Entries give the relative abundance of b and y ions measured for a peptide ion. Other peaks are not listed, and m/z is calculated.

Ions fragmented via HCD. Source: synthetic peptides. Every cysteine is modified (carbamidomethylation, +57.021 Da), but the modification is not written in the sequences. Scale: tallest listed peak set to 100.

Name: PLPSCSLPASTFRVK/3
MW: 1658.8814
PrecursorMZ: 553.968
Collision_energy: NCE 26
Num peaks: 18
147.1128 3 y1
211.1441 17 b2
369.2189 2 y6(2+)
453.2638 18 y8(2+)
549.3508 2 y4
553.3218 4 y10(2+)
633.3372 4 y11(2+)
642.2916 8 b6
650.3984 3 y5
676.8532 4 y12(2+)
707.8610 2 b13(2+)
725.3796 100 y13(2+)
737.4304 7 y6
755.3756 5 b7
781.9216 4 y14(2+)
808.4676 4 y7
905.5203 29 y8
1105.6365 2 y10

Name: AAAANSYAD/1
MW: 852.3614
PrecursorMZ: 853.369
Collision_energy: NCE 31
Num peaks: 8
143.0815 19 b2
205.0819 16 y2
214.1186 100 b3
285.1557 55 b4
368.1452 40 y3
399.1987 43 b5
486.2307 46 b6
649.2940 24 b7

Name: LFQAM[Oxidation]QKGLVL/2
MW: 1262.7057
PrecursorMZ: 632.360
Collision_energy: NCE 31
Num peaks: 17
132.1019 44 y1
231.1703 70 y2
261.1598 67 b2
389.2183 45 b3
460.2554 19 b4
460.7366 43 b8(2+)
502.2839 8 y9(2+)
529.3708 28 y5
575.8181 10 y10(2+)
607.2908 12 b5
657.4294 13 y6
735.3494 13 b6
804.4648 37 y7
875.5019 74 y8
920.4658 80 b8
1003.5605 29 y9
1033.5499 100 b9

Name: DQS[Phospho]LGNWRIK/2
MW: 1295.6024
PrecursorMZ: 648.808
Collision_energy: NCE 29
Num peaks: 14
147.1128 36 y1
244.0928 37 b2
260.1969 15 y2
387.2245 5 y6(2+)
411.0912 14 b3
416.2980 17 y3
443.7665 13 y7(2+)
527.2657 16 y8(2+)
602.3773 18 y4
716.4202 23 y5
773.4417 100 y6
886.5258 89 y7
1037.4200 6 b8
1053.5240 22 y8

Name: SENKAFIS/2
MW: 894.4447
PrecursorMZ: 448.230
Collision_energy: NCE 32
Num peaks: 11
106.0499 54 y1
217.0819 36 b2
219.1339 16 y2
331.1248 11 b3
459.2198 26 b4
530.2569 54 b5
565.3344 4 y5
677.3253 100 b6
679.3774 13 y6
790.4094 5 b7
808.4199 2 y7

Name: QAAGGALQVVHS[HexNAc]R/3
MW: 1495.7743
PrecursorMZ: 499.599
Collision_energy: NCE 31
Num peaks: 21
175.1190 26 y1
200.1030 69 b2
271.1401 31 b3
301.6483 5 y3(2+)
328.1616 5 b4
385.1830 4 b5
400.7167 4 y5(2+)
456.2201 21 b6
464.7460 19 y6(2+)
465.2303 21 y2
521.2880 23 y7(2+)
556.8066 6 y8(2+)
569.3042 12 b7
585.3173 27 y9(2+)
602.2892 100 y3
613.8280 45 y10(2+)
649.3466 12 y11(2+)
697.3628 11 b8
701.3577 97 y4
800.4261 81 y5
928.4847 45 y6

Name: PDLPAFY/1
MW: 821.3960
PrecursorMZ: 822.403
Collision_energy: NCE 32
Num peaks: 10
182.0812 7 y1
213.0870 71 b2
326.1711 65 b3
329.1496 81 y2
400.1867 5 y3
423.2238 18 b4
494.2609 29 b5
497.2395 100 y4
610.3235 11 y5
641.3293 10 b6

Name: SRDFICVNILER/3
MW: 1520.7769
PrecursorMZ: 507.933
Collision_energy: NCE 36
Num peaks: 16
175.1190 41 y1
244.1404 2 b2
304.1616 21 y2
359.1674 27 b3
390.1789 1 b6(2+)
417.2456 73 y3
506.2358 67 b4
530.3297 43 y4
619.3198 84 b5
644.3726 100 y5
674.3399 5 b11(2+)
743.4410 37 y6
779.3505 47 b6
878.4189 5 b7
903.4717 16 y7
992.4619 17 b8

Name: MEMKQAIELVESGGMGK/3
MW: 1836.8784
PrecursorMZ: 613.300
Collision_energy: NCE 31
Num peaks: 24
147.1128 12 y1
204.1343 15 y2
261.0904 20 b2
335.1747 4 y3
360.1644 3 b6(2+)
392.1308 2 b3
392.1962 3 y4
416.7064 8 b7(2+)
439.2260 3 y9(2+)
449.2177 21 y5
481.2277 23 b8(2+)
536.2497 49 y6
537.7698 10 b9(2+)
648.2844 4 b5
665.2923 100 y7
719.3215 27 b6
723.8847 3 y14(2+)
764.3607 58 y8
789.4049 11 y15(2+)
832.4056 16 b7
877.4448 26 y9
961.4482 41 b8
1006.4874 22 y10
1074.5322 22 b9

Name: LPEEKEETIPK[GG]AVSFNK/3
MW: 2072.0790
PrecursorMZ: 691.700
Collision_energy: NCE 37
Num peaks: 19
147.1128 37 y1
211.1441 22 b2
261.1557 52 y2
299.1658 11 b5(2+)
408.2242 10 y3
469.2293 16 b4
478.7322 5 b8(2+)
495.2562 52 y4
502.7798 86 y8(2+)
594.3246 29 y5
597.3243 54 b5
665.3617 58 y6
726.3668 24 b6
855.4094 19 b7
907.4996 26 y7
956.4571 43 b8
980.5048 6 y16(2+)
1004.5524 100 y8
1069.5411 16 b9

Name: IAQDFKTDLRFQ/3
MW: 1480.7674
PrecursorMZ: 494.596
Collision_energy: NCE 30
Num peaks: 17
147.0764 22 y1
185.1284 14 b2
294.1448 7 y2
428.2140 2 b4
450.2459 4 y3
454.2534 7 y7(2+)
527.7877 15 y8(2+)
563.3300 25 y4
585.3011 17 y9(2+)
649.3304 30 y10(2+)
668.3564 3 b11(2+)
678.3569 14 y5
684.8489 100 y11(2+)
779.4046 29 y6
907.4996 9 y7
1054.5680 5 y8
1169.5950 6 y9

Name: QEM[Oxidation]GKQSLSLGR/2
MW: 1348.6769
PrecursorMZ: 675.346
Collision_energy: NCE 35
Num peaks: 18
175.1190 15 y1
232.1404 20 y2
258.1085 12 b2
345.2245 13 y3
405.1439 4 b3
432.2565 36 y4
444.7667 6 y8(2+)
462.1653 1 b4
473.2774 9 y9(2+)
545.3406 24 y5
546.7952 17 y10(2+)
590.2603 2 b5
611.3165 7 y11(2+)
632.3726 85 y6
760.4312 100 y7
888.5261 13 y8
945.5476 45 y9
1092.5830 12 y10

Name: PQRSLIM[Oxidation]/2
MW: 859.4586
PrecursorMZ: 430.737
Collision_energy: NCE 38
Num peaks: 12
166.0532 89 y1
226.1186 8 b2
235.1295 7 b4(2+)
279.1373 16 y2
291.6715 32 b5(2+)
348.2136 9 b6(2+)
382.2197 10 b3
469.2518 18 b4
582.3358 100 b5
635.3545 13 y5
695.4199 48 b6
763.4131 28 y6

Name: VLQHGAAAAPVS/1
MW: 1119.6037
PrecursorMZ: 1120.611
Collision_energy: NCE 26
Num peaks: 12
302.1711 4 y3
478.2773 8 b4
535.2987 6 b5
606.3358 15 b6
643.3409 2 y8
677.3729 24 b7
748.4100 43 b8
780.3999 9 y9
819.4471 100 b9
908.4584 2 y10
916.4999 1 b10
1015.5684 14 b11